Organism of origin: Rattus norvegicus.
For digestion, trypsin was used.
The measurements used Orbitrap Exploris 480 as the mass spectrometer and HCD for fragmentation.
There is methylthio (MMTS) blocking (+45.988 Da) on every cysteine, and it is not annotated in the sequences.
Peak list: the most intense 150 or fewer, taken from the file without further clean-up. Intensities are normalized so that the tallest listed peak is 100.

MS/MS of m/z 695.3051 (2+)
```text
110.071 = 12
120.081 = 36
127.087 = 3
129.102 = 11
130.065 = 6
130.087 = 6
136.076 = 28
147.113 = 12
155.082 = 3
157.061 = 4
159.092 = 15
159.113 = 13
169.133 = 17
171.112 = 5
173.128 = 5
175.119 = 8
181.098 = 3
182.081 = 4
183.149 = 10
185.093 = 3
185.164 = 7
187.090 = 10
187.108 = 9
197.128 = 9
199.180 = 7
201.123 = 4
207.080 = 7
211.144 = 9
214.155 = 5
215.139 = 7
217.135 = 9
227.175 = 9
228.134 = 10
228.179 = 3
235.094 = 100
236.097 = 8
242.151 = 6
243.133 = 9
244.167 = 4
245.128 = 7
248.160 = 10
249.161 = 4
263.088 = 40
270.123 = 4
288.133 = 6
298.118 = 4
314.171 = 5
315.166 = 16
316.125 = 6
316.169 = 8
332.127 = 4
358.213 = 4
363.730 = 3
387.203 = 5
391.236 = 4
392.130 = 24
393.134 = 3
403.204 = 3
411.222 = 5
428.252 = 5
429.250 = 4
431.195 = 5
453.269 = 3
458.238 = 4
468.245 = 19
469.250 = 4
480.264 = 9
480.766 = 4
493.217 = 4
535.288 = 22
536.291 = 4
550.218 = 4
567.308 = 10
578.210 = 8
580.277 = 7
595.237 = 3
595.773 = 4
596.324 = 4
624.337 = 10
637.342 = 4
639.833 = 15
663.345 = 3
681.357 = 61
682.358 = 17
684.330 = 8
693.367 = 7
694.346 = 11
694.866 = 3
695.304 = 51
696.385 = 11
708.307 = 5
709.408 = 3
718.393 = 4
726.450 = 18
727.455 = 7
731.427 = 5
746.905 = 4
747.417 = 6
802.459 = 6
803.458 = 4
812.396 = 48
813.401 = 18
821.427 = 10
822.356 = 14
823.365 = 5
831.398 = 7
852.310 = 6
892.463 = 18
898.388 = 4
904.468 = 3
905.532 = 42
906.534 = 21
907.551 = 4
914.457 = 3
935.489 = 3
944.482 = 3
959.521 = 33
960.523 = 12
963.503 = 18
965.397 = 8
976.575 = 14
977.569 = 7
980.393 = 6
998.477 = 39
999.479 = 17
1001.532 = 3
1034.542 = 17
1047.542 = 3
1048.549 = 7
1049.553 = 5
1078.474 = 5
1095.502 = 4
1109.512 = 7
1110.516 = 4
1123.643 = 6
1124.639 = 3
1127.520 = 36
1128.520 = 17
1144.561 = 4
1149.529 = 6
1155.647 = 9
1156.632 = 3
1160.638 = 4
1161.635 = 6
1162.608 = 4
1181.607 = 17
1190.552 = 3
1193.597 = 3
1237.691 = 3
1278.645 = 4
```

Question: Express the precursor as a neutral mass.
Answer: 1388.596 Da, where the mass equals 2 times (m/z − 1.00728).

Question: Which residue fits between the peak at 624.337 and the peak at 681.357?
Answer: The two peaks differ by 57.020; this matches glycine (G), residue mass 57.021.

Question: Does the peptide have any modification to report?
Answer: No, there is none to report.

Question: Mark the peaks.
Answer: y1+ +K = 147.113 | y2+ +T = 248.160 | y3+ +Y = 411.222 | y4+ +G = 468.245 | y5+ +V = 567.308 | y6+ +G = 624.337 | y7+ +G = 681.357 | y8+ +M = 812.396 | y9+ +W = 998.477 | y10+ +E = 1127.520 | b2+ +CI = 263.088 | b3+ +E = 392.130 | b4+ +W = 578.210 | y1-H2O+ = 129.102 | y1-NH3+ = 130.087 | y7-H2O+ = 663.345 | y10-H2O+ = 1109.512 | a2+ = 235.094 | a4+ = 550.218 | parent++ = 695.304 | immonium Y = 136.076 | immonium W = 159.092 | a2+ M+1 = 236.097 | y2+ M+1 = 249.161 | b3+ M+1 = 393.134 | y4+ M+1 = 469.250 | y7+ M+1 = 682.358 | y8+ M+1 = 813.401 | y9+ M+1 = 999.479 | y10-H2O+ M+1 = 1110.516 | y10+ M+1 = 1128.520

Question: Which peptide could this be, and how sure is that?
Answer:
* CIEWMGGVGYTK (prob. 99%)

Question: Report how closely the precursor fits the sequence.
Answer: Error +2.1 ppm vs. calculated m/z 695.3036.

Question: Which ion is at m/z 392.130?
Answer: The ion b3+ gives the peak at m/z 392.130; it corresponds to the first 3 residues (CIE), charge 1+.